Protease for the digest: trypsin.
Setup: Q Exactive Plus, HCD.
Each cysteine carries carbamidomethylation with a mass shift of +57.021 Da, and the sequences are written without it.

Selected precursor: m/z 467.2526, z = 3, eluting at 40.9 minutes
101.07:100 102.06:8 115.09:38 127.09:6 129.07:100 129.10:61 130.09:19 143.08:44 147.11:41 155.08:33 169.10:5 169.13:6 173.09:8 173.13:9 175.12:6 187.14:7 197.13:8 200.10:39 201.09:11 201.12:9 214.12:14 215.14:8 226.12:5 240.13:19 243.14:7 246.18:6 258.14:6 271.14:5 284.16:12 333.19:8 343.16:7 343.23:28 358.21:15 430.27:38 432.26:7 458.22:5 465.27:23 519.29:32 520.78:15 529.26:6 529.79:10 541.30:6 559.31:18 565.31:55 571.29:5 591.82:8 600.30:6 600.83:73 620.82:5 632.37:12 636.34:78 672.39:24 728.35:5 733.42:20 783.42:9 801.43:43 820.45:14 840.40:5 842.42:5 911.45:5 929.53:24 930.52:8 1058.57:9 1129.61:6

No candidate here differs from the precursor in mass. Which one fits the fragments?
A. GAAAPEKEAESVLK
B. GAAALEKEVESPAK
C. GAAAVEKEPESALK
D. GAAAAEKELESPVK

The answer is D, GAAAAEKELESPVK. Totals of matched b and y ions: 8 for A, 8 for B, 8 for C and 20 for D.

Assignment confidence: very strong, 99%
Peaks accounted for:
y1 147.11
y2 246.18
y3 343.23
y4 430.27
y5 559.31
y6 672.39
y7 801.43
y8 929.53
y8^2+ 465.27
y9 1058.57
y9^2+ 529.79
y10 1129.61
y10^2+ 565.31
y11^2+ 600.83
y12^2+ 636.34
b2 129.07
b3 200.10
b4 271.14
b8 728.35
b11^2+ 529.26
y1-18 129.10
y1-17 130.09
y5-18 541.30
y7-18 783.42
y9-18^2+ 520.78
y11-18^2+ 591.82
a2 101.07
a4 243.14
int. AA-28 115.09
int. AA 143.08
int. PV-28 169.13
int. AE-28 173.09
int. PV 197.13
int. AE 201.09
int. AAA 214.12
int. EK-18 240.13
int. EK 258.14
int. SPV 284.16
int. AAAE 343.16
int. AEKE 458.22
E immonium 102.06